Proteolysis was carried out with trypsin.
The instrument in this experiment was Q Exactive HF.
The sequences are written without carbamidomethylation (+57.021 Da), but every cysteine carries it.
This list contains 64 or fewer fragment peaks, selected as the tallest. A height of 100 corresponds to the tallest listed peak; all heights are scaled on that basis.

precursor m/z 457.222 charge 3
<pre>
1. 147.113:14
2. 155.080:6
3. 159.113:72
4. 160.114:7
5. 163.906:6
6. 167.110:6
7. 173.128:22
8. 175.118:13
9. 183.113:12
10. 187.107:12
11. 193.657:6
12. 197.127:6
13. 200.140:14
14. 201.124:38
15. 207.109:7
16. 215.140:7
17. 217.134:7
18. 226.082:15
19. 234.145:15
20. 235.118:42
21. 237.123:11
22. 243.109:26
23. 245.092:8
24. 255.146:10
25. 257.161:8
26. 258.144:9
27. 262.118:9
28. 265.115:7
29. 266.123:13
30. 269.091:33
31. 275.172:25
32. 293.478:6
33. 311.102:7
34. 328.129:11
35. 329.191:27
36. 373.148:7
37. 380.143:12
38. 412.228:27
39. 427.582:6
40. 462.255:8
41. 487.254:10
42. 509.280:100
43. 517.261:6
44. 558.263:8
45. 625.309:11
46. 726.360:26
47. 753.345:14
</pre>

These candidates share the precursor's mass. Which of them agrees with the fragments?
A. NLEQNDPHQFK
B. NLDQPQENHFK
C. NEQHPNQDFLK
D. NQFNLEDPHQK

D (NQFNLEDPHQK). Matching the b and y ions to the spectrum gives 1 for A, 1 for B, 1 for C and 7 for D.

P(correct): 99%
Assigned peaks: {"509.280": "y4", "412.228": "y3", "243.109": "b2", "275.172": "y2", "226.082": "b2-NH3", "753.345": "y6", "147.113": "y1", "255.146": "y4²⁺", "258.144": "y2-NH3", "257.161": "y2-H2O", "373.148": "b3-NH3"}